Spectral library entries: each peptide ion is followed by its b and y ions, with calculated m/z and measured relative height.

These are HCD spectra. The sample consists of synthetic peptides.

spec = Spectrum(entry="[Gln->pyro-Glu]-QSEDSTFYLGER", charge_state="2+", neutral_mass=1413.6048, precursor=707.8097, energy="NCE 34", data={175.119: (47, "y1"), 199.071: (20, "b2"), 304.162: (8, "y2"), 328.114: (23, "b3"), 361.183: (80, "y3"), 443.141: (78, "b4"), 474.267: (70, "y4"), 530.173: (16, "b5"), 637.330: (100, "y5"), 784.399: (86, "y6"), 885.446: (42, "y7"), 972.479: (26, "y8"), 1087.505: (10, "y9")})

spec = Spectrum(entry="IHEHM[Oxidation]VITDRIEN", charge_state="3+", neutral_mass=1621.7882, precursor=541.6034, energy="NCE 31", data={133.061: (14, "y1"), 251.150: (19, "b2"), 259.130: (7, "b4++"), 262.103: (2, "y2"), 332.647: (75, "b5++"), 374.185: (2, "y6++"), 380.193: (6, "b3"), 382.181: (66, "b6++"), 430.727: (3, "y7++"), 438.723: (11, "b7++"), 489.247: (6, "b8++"), 517.252: (17, "b4"), 531.289: (6, "y4"), 622.309: (4, "y10++"), 624.811: (4, "b10++"), 646.315: (17, "y5"), 664.287: (13, "b5"), 681.353: (2, "b11++"), 686.830: (7, "y11++"), 745.875: (8, "b12++"), 747.363: (100, "y6"), 755.359: (15, "y12++"), 763.356: (19, "b6"), 860.447: (39, "y7"), 876.440: (2, "b7"), 959.516: (11, "y8"), 1106.551: (2, "y9")})

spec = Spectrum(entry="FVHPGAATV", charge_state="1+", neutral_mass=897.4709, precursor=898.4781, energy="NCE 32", data={219.134: (2, "y2"), 384.203: (71, "b3"), 418.230: (1, "y5"), 481.256: (2, "b4"), 515.282: (100, "y6"), 538.277: (4, "b5"), 609.314: (11, "b6"), 652.341: (22, "y7"), 680.352: (12, "b7"), 751.410: (1, "y8"), 781.399: (5, "b8")})

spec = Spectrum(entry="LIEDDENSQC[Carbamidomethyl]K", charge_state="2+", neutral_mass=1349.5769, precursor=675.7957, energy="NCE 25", data={147.113: (4, "y1"), 227.175: (67, "b2"), 307.143: (12, "y2"), 356.218: (10, "b3"), 435.202: (4, "y3"), 471.245: (4, "b4"), 522.234: (10, "y4"), 562.712: (13, "y9++"), 586.272: (3, "b5"), 619.254: (15, "y10++"), 636.277: (11, "y5"), 715.314: (2, "b6"), 765.320: (7, "y6"), 829.357: (1, "b7"), 880.346: (12, "y7"), 995.373: (30, "y8"), 1124.416: (100, "y9"), 1237.500: (4, "y10")})

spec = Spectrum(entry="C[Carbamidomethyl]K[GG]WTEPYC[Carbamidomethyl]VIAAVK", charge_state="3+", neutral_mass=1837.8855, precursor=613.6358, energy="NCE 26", data={147.113: (7, "y1"), 246.181: (4, "y2"), 300.708: (1, "y6++"), 317.218: (6, "y3"), 345.655: (2, "b4++"), 380.723: (10, "y7++"), 388.255: (13, "y4"), 403.176: (8, "b2"), 410.176: (7, "b5++"), 458.703: (18, "b6++"), 462.255: (1, "y8++"), 501.340: (24, "y5"), 510.781: (100, "y9++"), 540.234: (7, "b7++"), 589.255: (5, "b3"), 600.408: (35, "y6"), 620.250: (5, "b8++"), 669.784: (4, "b9++"), 690.303: (9, "b4"), 718.866: (3, "y12++"), 760.439: (67, "y7"), 761.844: (1, "b11++"), 819.345: (43, "b5"), 916.398: (2, "b6"), 923.502: (17, "y8"), 1020.555: (27, "y9"), 1079.462: (6, "b7"), 1149.597: (1, "y10"), 1239.492: (1, "b8")})

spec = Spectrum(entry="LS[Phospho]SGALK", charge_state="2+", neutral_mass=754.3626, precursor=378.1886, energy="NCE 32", data={147.113: (97, "y1"), 260.197: (100, "y2"), 281.090: (7, "b2"), 331.234: (26, "y3"), 388.255: (55, "y4"), 425.143: (1, "b4"), 475.287: (41, "y5"), 642.286: (9, "y6")})

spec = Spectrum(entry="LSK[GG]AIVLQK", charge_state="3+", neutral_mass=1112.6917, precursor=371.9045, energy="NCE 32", data={147.113: (37, "y1"), 201.123: (15, "b2"), 275.171: (46, "y2"), 388.255: (100, "y3"), 487.324: (77, "y4"), 514.298: (29, "b4"), 600.408: (10, "y5"), 627.382: (18, "b5"), 671.445: (19, "y6")})

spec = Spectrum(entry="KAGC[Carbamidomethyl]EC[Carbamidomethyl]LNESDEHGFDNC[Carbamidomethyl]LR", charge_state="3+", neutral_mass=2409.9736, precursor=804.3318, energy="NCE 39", data={175.119: (49, "y1"), 200.139: (8, "b2"), 257.161: (4, "b3"), 288.203: (7, "y2"), 417.191: (4, "b4"), 448.234: (10, "y3"), 509.730: (21, "y8++"), 546.234: (7, "b5"), 562.277: (70, "y4"), 677.304: (17, "y5"), 706.265: (11, "b6"), 796.823: (3, "y13++"), 819.349: (9, "b7"), 824.372: (26, "y6"), 881.393: (100, "y7"), 933.392: (6, "b8"), 1018.452: (26, "y8"), 1147.495: (10, "y9"), 1262.522: (3, "y10"), 1264.493: (4, "b11"), 1349.554: (6, "y11")})

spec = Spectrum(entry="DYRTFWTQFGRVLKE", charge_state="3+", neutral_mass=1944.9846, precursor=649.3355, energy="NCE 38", data={148.060: (59, "y1"), 276.155: (32, "y2"), 279.098: (6, "b2"), 389.239: (6, "y3"), 424.753: (3, "y7++"), 435.199: (26, "b3"), 485.725: (6, "b7++"), 536.246: (20, "b4"), 683.315: (80, "b5"), 701.430: (100, "y6"), 729.849: (54, "b11++"), 756.404: (6, "y12++"), 779.383: (20, "b12++"), 834.454: (5, "y13++"), 835.926: (22, "b13++"), 848.499: (94, "y7"), 869.394: (43, "b6"), 899.973: (36, "b14++"), 970.442: (19, "b7"), 976.557: (35, "y8"), 1077.605: (24, "y9"), 1098.500: (10, "b8")})

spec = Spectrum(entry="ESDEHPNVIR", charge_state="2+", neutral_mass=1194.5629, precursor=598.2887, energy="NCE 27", data={175.119: (14, "y1"), 217.082: (2, "b2"), 288.203: (6, "y2"), 332.109: (3, "b3"), 368.217: (23, "y6++"), 387.271: (3, "y3"), 432.738: (22, "y7++"), 461.151: (4, "b4"), 490.251: (17, "y8++"), 501.314: (5, "y4"), 533.767: (28, "y9++"), 598.210: (25, "b5"), 598.367: (100, "y5"), 695.263: (1, "b6"), 735.426: (21, "y6"), 809.306: (1, "b7"), 864.469: (4, "y7"), 908.374: (5, "b8"), 979.496: (5, "y8"), 1021.458: (6, "b9")})

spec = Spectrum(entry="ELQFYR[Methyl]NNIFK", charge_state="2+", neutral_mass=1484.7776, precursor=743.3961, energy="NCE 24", data={147.113: (37, "y1"), 243.134: (2, "b2"), 294.181: (89, "y2"), 371.193: (16, "b3"), 407.265: (5, "y3"), 518.261: (4, "b4"), 540.267: (33, "b8++"), 558.303: (4, "y8++"), 596.809: (40, "b9++"), 622.333: (41, "y9++"), 635.351: (5, "y5"), 670.343: (16, "b10++"), 678.875: (28, "y10++"), 805.468: (11, "y6"), 851.441: (5, "b6"), 965.484: (5, "b7"), 968.531: (17, "y7"), 1079.527: (23, "b8"), 1115.600: (22, "y8"), 1192.611: (100, "b9"), 1243.658: (5, "y9"), 1339.679: (50, "b10")})

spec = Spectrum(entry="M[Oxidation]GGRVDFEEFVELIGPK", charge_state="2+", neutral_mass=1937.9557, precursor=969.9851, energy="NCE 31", data={147.113: (9, "y1"), 244.166: (47, "y2"), 301.187: (100, "y3"), 414.271: (34, "y4"), 418.187: (3, "b4"), 454.700: (3, "b8++"), 519.221: (18, "b9++"), 527.355: (16, "y5"), 592.756: (26, "b10++"), 632.282: (13, "b6"), 642.290: (11, "b11++"), 656.398: (13, "y6"), 706.811: (15, "b12++"), 755.466: (5, "y7"), 763.353: (2, "b13++"), 867.957: (2, "y15++"), 896.467: (4, "y16++"), 902.535: (4, "y8"), 908.393: (5, "b8"), 1031.577: (5, "y9"), 1037.436: (15, "b9"), 1160.620: (4, "y10"), 1184.504: (12, "b10"), 1283.573: (6, "b11"), 1307.688: (10, "y11"), 1412.615: (21, "b12"), 1422.715: (5, "y12"), 1521.784: (3, "y13"), 1525.699: (14, "b13"), 1638.783: (14, "b14")})

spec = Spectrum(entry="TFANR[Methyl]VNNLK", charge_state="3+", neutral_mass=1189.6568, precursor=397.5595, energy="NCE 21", data={147.113: (2, "y1"), 249.123: (5, "b2"), 436.259: (5, "y7++"), 471.778: (100, "y8++"), 545.312: (35, "y9++")})